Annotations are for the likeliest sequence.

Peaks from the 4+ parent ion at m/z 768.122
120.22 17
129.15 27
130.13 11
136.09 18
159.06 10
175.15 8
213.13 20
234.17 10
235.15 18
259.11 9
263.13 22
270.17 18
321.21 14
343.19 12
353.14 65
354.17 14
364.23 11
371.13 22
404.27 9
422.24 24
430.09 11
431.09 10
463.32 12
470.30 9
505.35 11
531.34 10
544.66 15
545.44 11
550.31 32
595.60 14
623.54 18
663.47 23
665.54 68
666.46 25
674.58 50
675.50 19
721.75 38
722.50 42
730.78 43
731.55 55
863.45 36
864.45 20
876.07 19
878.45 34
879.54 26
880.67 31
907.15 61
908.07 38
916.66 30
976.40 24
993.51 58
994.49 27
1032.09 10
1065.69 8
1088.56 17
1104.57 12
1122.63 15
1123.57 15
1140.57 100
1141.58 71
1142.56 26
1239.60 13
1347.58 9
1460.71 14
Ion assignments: y2 234.17; y3 321.21; y4 422.24; y5 550.31; y6 663.47; y8 878.45; y9 993.51; y10 1140.57; y11 1239.60; b8(2+) 463.32; b9 1088.56; b10(2+) 595.60; b12 1347.58; b12(2+) 674.58; b13 1460.71; b13(2+) 730.78; y1-18 129.15; y4-18 404.27; y9-17 976.40; y10-18 1122.63; y10-17 1123.57; b17-18(2+) 907.15; imm(F) 120.22; imm(Y) 136.09; imm(W) 159.06; y9+i 994.49; y10+i 1141.58
Peptide call: KGDVVHCWYTGTLPDGTVFDTNIQTSSK (0.99)
Mods: none
Molecular formula: C135H205N35O45S
Calculated monoisotopic mass: 3068.4550 Da
Bond coverage: 14 of 27
From protein: Peptidyl-prolyl cis-trans isomerase FKBP3 (Fkbp3, Q62446)
Measured neutral mass: 3068.459 Da
Residues the ladder does not order: K1-W8, G11-T12, P14-T17, T21-N22, S27-K28

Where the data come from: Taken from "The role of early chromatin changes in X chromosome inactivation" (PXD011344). The analysed material came from Mus musculus. The proteins underwent trypsin digestion. These are HCD spectra acquired on Orbitrap Fusion. Low-resolution MS/MS; allow 0.5 m/z on fragment masses.